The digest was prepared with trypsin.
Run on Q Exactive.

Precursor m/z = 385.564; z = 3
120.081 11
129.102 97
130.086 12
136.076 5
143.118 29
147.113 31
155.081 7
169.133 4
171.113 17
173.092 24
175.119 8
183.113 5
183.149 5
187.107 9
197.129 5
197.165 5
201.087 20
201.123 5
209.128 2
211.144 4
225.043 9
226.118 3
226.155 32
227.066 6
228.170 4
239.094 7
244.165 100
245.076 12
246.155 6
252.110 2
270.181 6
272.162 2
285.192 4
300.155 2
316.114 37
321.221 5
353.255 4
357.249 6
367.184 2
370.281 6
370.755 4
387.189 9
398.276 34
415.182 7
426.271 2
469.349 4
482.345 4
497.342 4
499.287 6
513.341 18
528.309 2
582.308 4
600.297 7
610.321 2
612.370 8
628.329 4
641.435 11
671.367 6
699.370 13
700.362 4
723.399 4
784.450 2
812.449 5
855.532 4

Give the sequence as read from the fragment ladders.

Precursor m/z 385.564 at 3+ works out to 1153.670 Da neutral mass.

y ions, from the C-terminus, starting at water plus a proton (19.018):
y1 147.113: +128.095 = K
y2 244.165: +97.052 = P
y3 357.249: +113.084 = L/I
y? 513.341: +156.092 = perhaps R, or G + V (order unknown)
y? 641.435: +128.094 = K
y? 855.532: +214.097 = perhaps D + V (order unknown)
The last y ion falls 299.15 short of MH+, which corresponds to perhaps L/I + W (order unknown)

Beginning at a proton (1.007), read the b ions from the N-terminus:
b2 171.113: +170.106 = perhaps A + V, or G + L/I (order unknown)
b3 300.155: +129.042 = E
b4 415.182: +115.027 = D
b? 699.370: +284.188 = perhaps K + R (order unknown)

The complement of y 641.435 lies 99.07 from b 415.182: V
The complement of y 513.341 lies 57.03 from b 699.370: G
The complement of y 357.249 lies 99.07 from b 699.370: V

These steps get as far as [gap 170.106]EDVKGVLPK, leaving the gaps open. Read L as L or I.

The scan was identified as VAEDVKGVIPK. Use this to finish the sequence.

The gap of 170.106 is VA, calculated 170.106.
Its calculated mass is 1153.671 Da, and the precursor gives 1153.670.

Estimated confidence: secure, 99%
Ion assignments:
mz,ion
129.10,y1-H2O+
130.09,y1-NH3+
143.12,a2+
147.11,y1+
171.11,b2+
226.16,y2-H2O+
244.17,y2+
270.18,int. GVI
272.16,a3+
285.19,int. VKG
300.16,b3+
316.11,int. AED
321.22,y6++
357.25,y3+
370.76,y7++
387.19,a4+
398.28,int. KGVI
415.18,b4+
513.34,y5+
528.31,y10++
641.44,y6+
671.37,a7+
699.37,b7+
855.53,y8+